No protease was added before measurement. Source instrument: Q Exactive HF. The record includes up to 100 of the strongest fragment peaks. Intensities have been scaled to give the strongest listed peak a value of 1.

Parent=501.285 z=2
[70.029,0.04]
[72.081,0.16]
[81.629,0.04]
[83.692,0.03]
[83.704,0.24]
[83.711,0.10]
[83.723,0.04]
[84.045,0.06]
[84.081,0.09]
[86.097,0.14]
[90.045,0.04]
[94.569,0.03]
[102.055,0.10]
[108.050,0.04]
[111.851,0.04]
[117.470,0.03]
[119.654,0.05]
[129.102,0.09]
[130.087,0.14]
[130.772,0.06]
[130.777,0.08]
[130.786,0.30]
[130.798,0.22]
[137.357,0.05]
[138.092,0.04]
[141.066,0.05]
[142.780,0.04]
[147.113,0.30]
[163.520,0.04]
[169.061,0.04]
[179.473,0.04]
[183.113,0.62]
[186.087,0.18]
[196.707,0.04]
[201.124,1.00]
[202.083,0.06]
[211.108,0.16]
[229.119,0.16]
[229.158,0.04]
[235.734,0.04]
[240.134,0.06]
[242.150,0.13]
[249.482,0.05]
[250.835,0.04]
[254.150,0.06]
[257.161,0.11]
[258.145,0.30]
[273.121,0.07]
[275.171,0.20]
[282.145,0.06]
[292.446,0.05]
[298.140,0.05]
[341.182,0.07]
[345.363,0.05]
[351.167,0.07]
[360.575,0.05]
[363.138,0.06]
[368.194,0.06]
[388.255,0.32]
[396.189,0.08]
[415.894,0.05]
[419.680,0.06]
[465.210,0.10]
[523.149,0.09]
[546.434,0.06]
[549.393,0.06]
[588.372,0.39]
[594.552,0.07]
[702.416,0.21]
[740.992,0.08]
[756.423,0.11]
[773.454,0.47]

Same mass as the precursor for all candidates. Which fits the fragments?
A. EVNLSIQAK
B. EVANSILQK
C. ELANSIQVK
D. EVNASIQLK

Answer: B (EVANSILQK).

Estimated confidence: 0.99
Peak assignments: 147.113 -> y1; 275.171 -> y2; 388.255 -> y3; 588.372 -> y5; 702.416 -> y6; 773.454 -> y7; 229.119 -> b2; 129.102 -> y1-H2O; 130.087 -> y1-NH3; 257.161 -> y2-H2O; 258.145 -> y2-NH3; 756.423 -> y7-NH3; 211.108 -> b2-H2O; 282.145 -> b3-H2O; 396.189 -> b4-H2O; 102.055 -> a1; 201.124 -> a2; 186.087 -> internal AN; 202.083 -> internal NS; 242.150 -> internal LQ; 273.121 -> internal ANS; 72.081 -> imm. V; 84.045 -> imm. E-H2O; 84.081 -> imm. K-NH3; 86.097 -> imm. L/I